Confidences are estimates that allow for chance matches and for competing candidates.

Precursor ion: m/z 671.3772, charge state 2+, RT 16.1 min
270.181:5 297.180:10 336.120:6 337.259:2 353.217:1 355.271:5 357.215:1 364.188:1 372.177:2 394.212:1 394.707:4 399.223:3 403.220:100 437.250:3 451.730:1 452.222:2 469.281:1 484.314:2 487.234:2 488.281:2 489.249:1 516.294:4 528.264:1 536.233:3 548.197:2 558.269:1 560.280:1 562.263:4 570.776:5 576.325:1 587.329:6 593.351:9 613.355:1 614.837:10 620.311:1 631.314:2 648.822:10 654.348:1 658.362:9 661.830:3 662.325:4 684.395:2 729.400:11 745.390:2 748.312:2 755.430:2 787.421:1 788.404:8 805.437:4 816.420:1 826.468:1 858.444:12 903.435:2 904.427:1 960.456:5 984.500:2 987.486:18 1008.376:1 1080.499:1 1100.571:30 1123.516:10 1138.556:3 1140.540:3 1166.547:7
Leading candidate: LKLEEAAAAQAAR (firm, 99%)
Mods: none
Formula: C57H100N18O19
Theoretical neutral mass: 1340.7412 Da
Share of listed intensity explained: 32%
Bond coverage: 8 of 12
From protein: FHA domain protein (MXAN_2001, Q1DAT7)
Neutral mass: 1340.740 Da
Residues the ladder does not order: A9-R13
Fragment assignments:
270.181 5 none
297.180 10 none
336.120 6 none
337.259 2 b3-H2O
353.217 1 none
355.271 5 b3
357.215 1 none
364.188 1 none
372.177 2 LEE internal
394.212 1 none
394.707 4 none
399.223 3 none
403.220 100 none
437.250 3 none
451.730 1 none
452.222 2 none
469.281 1 none
484.314 2 b4
487.234 2 none
488.281 2 none
489.249 1 none
516.294 4 y5
528.264 1 none
536.233 3 none
548.197 2 none
558.269 1 none
560.280 1 none
562.263 4 none
570.776 5 none
576.325 1 none
587.329 6 y6
593.351 9 none
613.355 1 b5
614.837 10 y12 2+
620.311 1 none
631.314 2 none
648.822 10 none
654.348 1 none
658.362 9 y7
661.830 3 none
662.325 4 none
684.395 2 b6
729.400 11 y8
745.390 2 none
748.312 2 none
755.430 2 b7
787.421 1 none
788.404 8 none
805.437 4 none
816.420 1 none
826.468 1 b8
858.444 12 y9
903.435 2 none
904.427 1 none
960.456 5 none
984.500 2 none
987.486 18 y10
1008.376 1 none
1080.499 1 none
1100.571 30 y11
1123.516 10 none
1138.556 3 none
1140.540 3 none
1166.547 7 none
Further peaks fit a co-eluting peptide: TVYGDPDRYVR, charge 2, m/z 670.83; its peaks: b3 364.188, y3 437.250, b5 536.233, y4 593.351, b7 748.312, y6 805.437, y9 1140.540, b10 1166.547

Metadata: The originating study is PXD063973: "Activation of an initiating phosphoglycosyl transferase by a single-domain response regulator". The origin of the sample is Myxococcus xanthus DK 1622. Sample conditions: strain: DK1622 background; material: cells. The proteins were cleaved with trypsin. These are HCD spectra acquired on Orbitrap Exploris 480.